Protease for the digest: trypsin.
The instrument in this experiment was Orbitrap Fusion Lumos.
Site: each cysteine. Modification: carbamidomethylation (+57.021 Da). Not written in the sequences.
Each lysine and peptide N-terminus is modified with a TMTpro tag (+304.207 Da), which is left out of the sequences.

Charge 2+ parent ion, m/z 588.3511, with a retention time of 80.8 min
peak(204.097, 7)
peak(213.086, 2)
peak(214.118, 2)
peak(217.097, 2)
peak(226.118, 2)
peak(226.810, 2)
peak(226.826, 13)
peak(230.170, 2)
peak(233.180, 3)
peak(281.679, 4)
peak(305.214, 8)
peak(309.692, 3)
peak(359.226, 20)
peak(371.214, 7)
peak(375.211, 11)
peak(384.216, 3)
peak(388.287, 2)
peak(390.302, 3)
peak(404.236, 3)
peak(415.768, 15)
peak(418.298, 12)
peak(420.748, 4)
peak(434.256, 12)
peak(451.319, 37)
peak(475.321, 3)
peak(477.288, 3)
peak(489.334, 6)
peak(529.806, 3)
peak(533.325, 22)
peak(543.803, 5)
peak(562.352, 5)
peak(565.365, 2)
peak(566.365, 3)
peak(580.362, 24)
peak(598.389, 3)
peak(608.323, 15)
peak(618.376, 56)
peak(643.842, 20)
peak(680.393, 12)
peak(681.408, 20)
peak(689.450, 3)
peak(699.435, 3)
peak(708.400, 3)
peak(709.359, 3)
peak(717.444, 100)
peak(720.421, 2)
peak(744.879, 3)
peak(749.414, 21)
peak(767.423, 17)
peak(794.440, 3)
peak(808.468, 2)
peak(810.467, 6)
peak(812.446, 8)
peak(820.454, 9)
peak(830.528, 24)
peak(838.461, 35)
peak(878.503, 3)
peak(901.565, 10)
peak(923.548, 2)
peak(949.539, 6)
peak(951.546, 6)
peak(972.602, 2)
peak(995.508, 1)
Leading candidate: LAEVLAAAN
Estimated confidence: very strong
Could also be: none in contention
Modifications: only the fixed ones; Calculated mass: 1174.6882 Da; Intensity explained: 36%; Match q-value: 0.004; Order not fixed by the main ion series: A8-N9
Explained peaks: 204.097 is y2 | 214.118 is int(AAA) | 305.214 is intact tag | 390.302 is a1 | 418.298 is b1 | 489.334 is b2 | 618.376 is b3 | 689.450 is a4 | 699.435 is b4-H2O | 717.444 is b4 | 830.528 is b5 | 901.565 is b6 | 972.602 is b7